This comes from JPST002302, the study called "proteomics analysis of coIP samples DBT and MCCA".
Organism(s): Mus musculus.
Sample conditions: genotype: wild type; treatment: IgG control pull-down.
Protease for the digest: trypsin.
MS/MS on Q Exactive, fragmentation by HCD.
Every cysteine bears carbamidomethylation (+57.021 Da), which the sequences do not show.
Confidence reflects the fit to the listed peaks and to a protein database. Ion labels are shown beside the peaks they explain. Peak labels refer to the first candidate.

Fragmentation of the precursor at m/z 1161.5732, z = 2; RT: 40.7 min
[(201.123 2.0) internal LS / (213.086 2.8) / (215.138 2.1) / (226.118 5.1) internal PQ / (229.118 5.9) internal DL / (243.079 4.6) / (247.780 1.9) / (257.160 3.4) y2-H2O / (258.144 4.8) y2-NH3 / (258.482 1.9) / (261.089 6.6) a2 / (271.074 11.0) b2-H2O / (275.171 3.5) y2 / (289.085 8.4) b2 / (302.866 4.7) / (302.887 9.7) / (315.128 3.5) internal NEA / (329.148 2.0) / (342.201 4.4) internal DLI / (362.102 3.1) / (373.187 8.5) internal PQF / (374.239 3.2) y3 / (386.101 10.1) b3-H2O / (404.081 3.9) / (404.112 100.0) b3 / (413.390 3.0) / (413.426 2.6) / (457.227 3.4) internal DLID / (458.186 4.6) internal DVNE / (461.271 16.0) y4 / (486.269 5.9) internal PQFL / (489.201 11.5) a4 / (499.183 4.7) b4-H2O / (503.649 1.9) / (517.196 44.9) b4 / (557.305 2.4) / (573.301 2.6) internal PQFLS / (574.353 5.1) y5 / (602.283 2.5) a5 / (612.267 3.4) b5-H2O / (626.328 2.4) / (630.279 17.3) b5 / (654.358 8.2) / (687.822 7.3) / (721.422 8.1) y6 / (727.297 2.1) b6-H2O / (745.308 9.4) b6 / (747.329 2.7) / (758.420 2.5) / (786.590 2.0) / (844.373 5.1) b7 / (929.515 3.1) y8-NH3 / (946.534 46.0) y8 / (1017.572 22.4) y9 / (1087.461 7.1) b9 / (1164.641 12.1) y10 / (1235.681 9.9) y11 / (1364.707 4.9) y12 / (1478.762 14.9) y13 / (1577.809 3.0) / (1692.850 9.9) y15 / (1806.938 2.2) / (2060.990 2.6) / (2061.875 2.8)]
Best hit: [Delta:H(2)C(2)]-DM[Oxidation]DLIDVNEAFAPQFLSVQK, probability 85%
Mods: an acetaldehyde adduct on the N-terminus and oxidation on M2
Monoisotopic mass: 2321.1249 Da
Mass error: +3.0 ppm
Bond coverage: 16 of 19
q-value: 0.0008
Protein's organism: Mus musculus
Neutral mass: 2321.132 Da